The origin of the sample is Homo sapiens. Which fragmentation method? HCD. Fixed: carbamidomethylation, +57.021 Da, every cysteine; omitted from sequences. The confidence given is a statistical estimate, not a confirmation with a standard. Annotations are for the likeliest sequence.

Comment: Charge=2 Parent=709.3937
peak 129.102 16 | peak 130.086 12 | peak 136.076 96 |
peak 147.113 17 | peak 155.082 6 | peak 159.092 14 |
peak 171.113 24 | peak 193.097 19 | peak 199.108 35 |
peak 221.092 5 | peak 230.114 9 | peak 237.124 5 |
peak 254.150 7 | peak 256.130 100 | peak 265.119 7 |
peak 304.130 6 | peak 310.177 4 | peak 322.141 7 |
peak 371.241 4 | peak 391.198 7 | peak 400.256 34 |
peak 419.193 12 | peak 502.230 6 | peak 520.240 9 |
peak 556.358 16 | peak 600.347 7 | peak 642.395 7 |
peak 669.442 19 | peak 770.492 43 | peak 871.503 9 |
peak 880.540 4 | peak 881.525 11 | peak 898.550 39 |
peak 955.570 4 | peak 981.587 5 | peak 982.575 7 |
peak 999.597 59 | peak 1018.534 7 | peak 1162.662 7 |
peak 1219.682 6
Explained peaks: 147.113 y1 +K, 400.256 y4 +PGV, 556.358 y5 +R, 669.442 y6 +L, 770.492 y7 +T, 898.550 y8 +Q, 999.597 y9 +T, 1162.662 y10 +Y, 1219.682 y11 +G, 199.108 b2 +[+42.0106]-GV, 256.130 b3 +G, 419.193 b4 +Y, 520.240 b5 +T, 1018.534 b9, 129.102 y1-H2O, 130.086 y1-NH3, 880.540 y8-H2O, 881.525 y8-NH3, 981.587 y9-H2O, 982.575 y9-NH3, 502.230 b5-H2O, 171.113 a2, 391.198 a4, 155.082 int(PG), 193.097 int(GY-CO), 221.092 int(GY), 230.114 int(TQ), 237.124 int(YT-CO), 254.150 int(PGV), 265.119 int(YT), 304.130 int(GYT-H2O), 322.141 int(GYT), 371.241 int(TLR), 136.076 imm Y
Interpretation: [+42.0106]-GVGYTQTLRPGVK (very high)
Formula: C63H104N18O19; Calculated monoisotopic mass: 1416.7725 Da; Error: +0.2 ppm; Backbone bonds with an ion: 9 of 12; Taxon: Homo sapiens; Residues whose order the peaks leave open: G1-V2, P10-V12